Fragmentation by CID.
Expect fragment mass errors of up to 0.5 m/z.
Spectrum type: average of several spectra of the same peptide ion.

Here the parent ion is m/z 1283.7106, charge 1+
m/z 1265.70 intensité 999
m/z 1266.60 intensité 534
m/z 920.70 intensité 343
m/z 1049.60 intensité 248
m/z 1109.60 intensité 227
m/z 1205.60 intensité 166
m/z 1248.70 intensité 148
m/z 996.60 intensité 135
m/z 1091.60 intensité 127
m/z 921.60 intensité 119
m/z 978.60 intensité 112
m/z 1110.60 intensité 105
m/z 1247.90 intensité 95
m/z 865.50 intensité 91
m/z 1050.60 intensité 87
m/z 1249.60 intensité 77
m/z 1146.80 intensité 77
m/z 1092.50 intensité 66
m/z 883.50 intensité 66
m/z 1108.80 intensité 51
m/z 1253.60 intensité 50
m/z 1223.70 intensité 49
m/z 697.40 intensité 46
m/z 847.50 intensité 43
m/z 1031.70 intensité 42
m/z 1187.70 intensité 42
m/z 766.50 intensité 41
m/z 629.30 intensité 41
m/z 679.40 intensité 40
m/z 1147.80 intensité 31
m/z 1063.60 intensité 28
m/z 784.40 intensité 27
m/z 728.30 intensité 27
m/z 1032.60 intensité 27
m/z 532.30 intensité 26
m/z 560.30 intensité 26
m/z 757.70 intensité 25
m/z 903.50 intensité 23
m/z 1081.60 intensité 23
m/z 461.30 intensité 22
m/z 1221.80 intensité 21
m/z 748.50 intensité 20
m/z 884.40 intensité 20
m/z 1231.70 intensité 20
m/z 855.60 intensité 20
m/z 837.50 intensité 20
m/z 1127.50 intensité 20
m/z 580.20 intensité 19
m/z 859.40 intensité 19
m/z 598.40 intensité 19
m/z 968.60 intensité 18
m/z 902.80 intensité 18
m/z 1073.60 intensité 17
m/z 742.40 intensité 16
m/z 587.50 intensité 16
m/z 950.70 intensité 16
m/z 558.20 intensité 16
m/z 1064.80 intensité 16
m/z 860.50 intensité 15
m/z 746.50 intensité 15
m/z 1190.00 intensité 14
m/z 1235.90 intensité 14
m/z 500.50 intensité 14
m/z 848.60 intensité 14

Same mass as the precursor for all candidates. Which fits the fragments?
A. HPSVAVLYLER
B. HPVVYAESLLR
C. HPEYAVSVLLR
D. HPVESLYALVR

C, that is, HPEYAVSVLLR.

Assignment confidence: confident
Fragment ions:
y8	920.70
y9	1049.60
b9	996.60
b10	1109.60
b6-H2O	679.40
b8-H2O	865.50
b9-H2O	978.60
b10-H2O	1091.60
precursor-H2O	1265.70
y8 M+1	921.60
y9 M+1	1050.60
b10-H2O M+1	1092.50
b10 M+1	1110.60